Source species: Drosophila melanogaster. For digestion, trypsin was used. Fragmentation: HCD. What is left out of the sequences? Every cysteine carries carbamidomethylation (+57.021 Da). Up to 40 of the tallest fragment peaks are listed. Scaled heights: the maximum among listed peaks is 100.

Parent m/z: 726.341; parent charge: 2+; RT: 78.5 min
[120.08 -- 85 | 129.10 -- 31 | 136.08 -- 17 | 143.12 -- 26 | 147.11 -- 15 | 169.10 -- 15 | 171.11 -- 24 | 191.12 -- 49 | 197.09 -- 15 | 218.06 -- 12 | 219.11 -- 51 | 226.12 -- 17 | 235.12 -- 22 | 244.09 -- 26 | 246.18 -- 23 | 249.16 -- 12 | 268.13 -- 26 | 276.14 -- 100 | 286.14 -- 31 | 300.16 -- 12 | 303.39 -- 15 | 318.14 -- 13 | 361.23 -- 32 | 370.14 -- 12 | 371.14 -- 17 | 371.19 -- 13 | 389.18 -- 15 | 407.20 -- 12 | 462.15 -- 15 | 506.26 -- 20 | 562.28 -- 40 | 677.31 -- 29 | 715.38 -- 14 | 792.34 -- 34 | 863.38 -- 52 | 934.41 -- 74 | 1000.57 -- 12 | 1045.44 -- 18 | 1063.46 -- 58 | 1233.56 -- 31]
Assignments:
  147.11 y_1
  246.18 y_2
  562.28 y_6
  677.31 y_7
  792.34 y_8
  863.38 y_9
  934.41 y_10
  1063.46 y_11
  1233.56 y_13
  219.11 b_2
  276.14 b_3
  129.10 y_1-H2O
  1045.44 y_11-H2O
  191.12 a_2
  143.12 internal GL-CO
  171.11 internal GL
  300.16 internal GLE
  371.19 internal AGLE
  120.08 imm(F)
Proposed peptides:
1) FAGLEAADDGSGDVK: 99%
Molecular formula: C61H94N16O25
Precursor neutral mass: 1450.667 Da
Cleavage: one end was not made by the enzyme
Residues the ladder does not order: F1-A2, G10-D13